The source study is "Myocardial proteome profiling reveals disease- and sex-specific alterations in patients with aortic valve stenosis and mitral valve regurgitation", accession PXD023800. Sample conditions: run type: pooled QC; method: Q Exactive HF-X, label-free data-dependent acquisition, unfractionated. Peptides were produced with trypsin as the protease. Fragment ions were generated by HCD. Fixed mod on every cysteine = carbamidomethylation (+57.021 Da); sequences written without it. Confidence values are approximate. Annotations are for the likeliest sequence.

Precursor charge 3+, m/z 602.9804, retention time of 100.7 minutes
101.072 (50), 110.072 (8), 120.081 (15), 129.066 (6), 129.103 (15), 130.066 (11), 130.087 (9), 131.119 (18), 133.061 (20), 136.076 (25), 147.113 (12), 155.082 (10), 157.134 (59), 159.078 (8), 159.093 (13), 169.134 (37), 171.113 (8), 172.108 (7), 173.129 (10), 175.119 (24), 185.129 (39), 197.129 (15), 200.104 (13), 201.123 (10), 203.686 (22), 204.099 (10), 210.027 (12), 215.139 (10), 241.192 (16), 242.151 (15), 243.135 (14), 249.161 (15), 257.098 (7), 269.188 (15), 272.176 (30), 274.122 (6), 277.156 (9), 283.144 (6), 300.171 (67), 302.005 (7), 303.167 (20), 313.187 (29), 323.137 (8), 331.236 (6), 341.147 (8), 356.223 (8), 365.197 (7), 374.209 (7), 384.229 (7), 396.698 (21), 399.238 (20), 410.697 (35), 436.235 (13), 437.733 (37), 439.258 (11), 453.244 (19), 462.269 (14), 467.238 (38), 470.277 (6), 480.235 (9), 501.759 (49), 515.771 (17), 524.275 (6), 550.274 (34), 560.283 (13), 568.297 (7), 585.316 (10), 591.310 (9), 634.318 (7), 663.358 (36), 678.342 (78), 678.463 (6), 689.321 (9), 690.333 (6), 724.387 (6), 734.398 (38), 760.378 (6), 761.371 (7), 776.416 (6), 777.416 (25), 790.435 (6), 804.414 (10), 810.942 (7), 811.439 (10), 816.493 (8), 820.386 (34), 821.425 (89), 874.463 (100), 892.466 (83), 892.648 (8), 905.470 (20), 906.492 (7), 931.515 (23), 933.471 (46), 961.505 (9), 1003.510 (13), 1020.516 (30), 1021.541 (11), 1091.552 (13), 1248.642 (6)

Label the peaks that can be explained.
* 175.119 = y1+
* 462.269 = y4+
* 591.310 = y5+
* 678.342 = y6+
* 777.416 = y7+
* 874.463 = y8+
* 437.733 = y8++
* 810.942 = y14++
* 480.235 = b4+
* 820.386 = b7+
* 410.697 = b7++
* 933.471 = b8+
* 467.238 = b8++
* 515.771 = b9++
* 760.378 = y7-NH3+
* 159.078 = a2+
* 905.470 = a8+
* 110.072 = imm. H
* 159.093 = imm. W
* 811.439 = y14++ 13C

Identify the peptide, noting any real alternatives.
DAHRPGWLPVSESVTR
Match confidence: 0.99

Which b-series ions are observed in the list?
b4, b7, b8 and b9.

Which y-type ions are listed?
y1, y4, y5, y6, y7, y8 and y14.

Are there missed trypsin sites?
None were missed.

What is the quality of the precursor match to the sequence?
The theoretical value, m/z 602.9797, yields a relative error of +1.2 ppm.